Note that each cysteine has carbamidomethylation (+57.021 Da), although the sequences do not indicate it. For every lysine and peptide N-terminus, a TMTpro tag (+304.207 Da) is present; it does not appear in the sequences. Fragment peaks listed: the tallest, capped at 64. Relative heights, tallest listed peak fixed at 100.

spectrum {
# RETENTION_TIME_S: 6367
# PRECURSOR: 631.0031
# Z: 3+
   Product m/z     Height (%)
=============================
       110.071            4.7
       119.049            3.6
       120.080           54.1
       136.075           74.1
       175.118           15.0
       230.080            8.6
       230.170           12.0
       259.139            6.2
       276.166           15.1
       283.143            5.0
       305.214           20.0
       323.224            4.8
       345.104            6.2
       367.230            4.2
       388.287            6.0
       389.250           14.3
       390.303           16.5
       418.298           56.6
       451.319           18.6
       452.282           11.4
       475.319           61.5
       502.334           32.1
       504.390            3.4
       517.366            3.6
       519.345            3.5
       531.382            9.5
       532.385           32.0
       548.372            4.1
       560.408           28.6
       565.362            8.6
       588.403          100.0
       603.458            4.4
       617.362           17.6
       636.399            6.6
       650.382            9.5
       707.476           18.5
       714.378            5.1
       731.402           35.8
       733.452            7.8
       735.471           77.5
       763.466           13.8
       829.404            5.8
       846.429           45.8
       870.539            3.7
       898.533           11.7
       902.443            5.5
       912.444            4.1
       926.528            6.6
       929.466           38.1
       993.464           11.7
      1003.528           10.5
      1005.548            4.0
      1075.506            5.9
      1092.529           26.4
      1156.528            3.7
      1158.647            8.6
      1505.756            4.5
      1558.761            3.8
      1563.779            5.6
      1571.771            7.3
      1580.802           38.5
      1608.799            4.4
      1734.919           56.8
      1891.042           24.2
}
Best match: IGLFYM[+15.9949]DNDLITR, 99%
Mods: oxidation on M6; Chemical formula: C79[13C]7H136N18[15N]2O25S; Mass error: -0.4 ppm; Bonds covered: 12 of 12; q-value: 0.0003; Organism: Mus musculus
Fragment annotation:
* 588.403 = b3
* 735.471 = b4
* 136.075 = imm. Y
* 475.319 = b2
* 418.298 = b1
* 120.080 = imm. F
* 846.429 = y7
* 929.466 = y8-CH4SO
* 731.402 = y6
* 502.334 = y4
* 560.408 = a3
* 1092.529 = y9-CH4SO
* 305.214 = intact tag
* 707.476 = a4
* 617.362 = y5
* 390.303 = a1
* 276.166 = y2
* 175.118 = y1
* 389.250 = y3
* 898.533 = b5
* 993.464 = y8
* 345.104 = DND internal
* 259.139 = y2-NH3
* 829.404 = y7-NH3
* 714.378 = y6-NH3
* 870.539 = a5
* 1156.528 = y9

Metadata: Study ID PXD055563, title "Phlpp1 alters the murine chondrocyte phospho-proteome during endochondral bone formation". Material from Mus musculus was analysed. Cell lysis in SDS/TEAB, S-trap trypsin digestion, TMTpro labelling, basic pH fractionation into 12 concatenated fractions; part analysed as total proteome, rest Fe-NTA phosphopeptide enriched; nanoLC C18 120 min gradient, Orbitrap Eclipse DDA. Sample details: material: chondrocytes; extract: total protein (unenriched); fraction: 01. The protease here was trypsin.